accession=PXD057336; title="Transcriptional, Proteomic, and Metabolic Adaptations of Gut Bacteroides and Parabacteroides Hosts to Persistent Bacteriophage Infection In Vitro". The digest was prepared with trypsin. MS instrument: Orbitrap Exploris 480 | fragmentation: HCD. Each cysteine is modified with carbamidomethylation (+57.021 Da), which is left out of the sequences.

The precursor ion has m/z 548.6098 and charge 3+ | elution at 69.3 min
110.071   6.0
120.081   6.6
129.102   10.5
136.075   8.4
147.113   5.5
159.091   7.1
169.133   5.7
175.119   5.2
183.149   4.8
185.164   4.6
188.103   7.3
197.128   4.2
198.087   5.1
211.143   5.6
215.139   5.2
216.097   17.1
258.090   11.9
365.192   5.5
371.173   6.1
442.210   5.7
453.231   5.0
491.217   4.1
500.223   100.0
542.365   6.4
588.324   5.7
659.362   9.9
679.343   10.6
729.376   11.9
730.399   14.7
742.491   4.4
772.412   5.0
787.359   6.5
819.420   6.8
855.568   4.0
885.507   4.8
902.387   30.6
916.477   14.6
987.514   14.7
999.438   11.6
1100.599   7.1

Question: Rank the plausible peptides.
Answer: NTAPCIAWAAYHIR
Posterior probability: 99%
Could also be: nothing close

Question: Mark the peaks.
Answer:
| m/z | ion |
|---|---|
| 110.071 | imm. H |
| 136.075 | imm. Y |
| 159.091 | imm. W |
| 175.119 | y1 |
| 188.103 | a2 |
| 198.087 | b2-18 |
| 216.097 | b2 |
| 371.173 | internal PCI |
| 442.210 | internal APCI |
| 453.231 | y11^3+ |
| 588.324 | y4 |
| 659.362 | y5 |
| 679.343 | y11^2+ |
| 730.399 | y6 |
| 916.477 | y7 |
| 987.514 | y8 |
| 1100.599 | y9 |